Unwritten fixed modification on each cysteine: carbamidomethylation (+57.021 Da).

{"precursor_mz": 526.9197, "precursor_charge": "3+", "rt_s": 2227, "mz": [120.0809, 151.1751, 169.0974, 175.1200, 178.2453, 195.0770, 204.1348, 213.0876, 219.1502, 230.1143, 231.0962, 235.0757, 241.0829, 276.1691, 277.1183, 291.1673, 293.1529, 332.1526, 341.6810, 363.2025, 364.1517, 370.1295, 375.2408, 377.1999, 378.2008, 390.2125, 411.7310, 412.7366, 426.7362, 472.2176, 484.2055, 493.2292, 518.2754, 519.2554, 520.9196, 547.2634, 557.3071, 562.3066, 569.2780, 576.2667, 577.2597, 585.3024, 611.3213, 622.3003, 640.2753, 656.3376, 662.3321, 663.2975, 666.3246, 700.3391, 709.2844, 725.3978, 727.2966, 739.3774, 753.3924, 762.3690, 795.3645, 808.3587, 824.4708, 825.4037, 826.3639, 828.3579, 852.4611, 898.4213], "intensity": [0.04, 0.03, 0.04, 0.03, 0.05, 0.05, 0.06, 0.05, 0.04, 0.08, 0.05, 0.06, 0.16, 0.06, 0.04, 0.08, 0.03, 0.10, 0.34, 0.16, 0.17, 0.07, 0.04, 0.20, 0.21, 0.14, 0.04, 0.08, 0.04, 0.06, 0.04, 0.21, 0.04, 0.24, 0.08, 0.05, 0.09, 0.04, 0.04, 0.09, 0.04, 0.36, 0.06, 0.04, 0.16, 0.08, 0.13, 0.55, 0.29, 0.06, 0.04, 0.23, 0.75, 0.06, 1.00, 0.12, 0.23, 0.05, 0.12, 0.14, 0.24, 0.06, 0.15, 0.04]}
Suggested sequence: LGREEPAVSM[Oxidation]DSSGK
ID confidence: very high, 99%
Molecular formula: C63H107N19O26S
Explained intensity: 64%
Source protein: Probable coatomer subunit beta' (copb-2, Q20168)
Organism: Caenorhabditis elegans
Observed mass: 1577.737 Da
Peaks accounted for: 204.13 (y2) | 291.17 (y3) | 378.20 (y4) | 493.23 (y5) | 727.30 (y7) | 364.15 (y7²⁺) | 826.36 (y8) | 585.30 (b5) | 293.15 (b5²⁺) | 341.68 (b6²⁺) | 753.39 (b7) | 377.20 (b7²⁺) | 852.46 (b8) | 426.74 (b8²⁺) | 576.27 (y6-CH4SO) | 663.30 (y7-CH4SO) | 709.28 (y7-H2O) | 332.15 (y7-CH4SO²⁺) | 762.37 (y8-CH4SO) | 808.36 (y8-H2O) | 557.31 (a5) | 725.40 (a7) | 824.47 (a8) | 520.92 (precursor-H2O³⁺) | 169.10 (int(PA)) | 235.08 (int(SM[Oxidation])) | 472.22 (int(GREE))

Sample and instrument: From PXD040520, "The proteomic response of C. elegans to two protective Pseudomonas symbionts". The specimen is from Caenorhabditis elegans. Protease used: trypsin. The peptide ions were fragmented by HCD; the mass spectrometer was Orbitrap Fusion Lumos.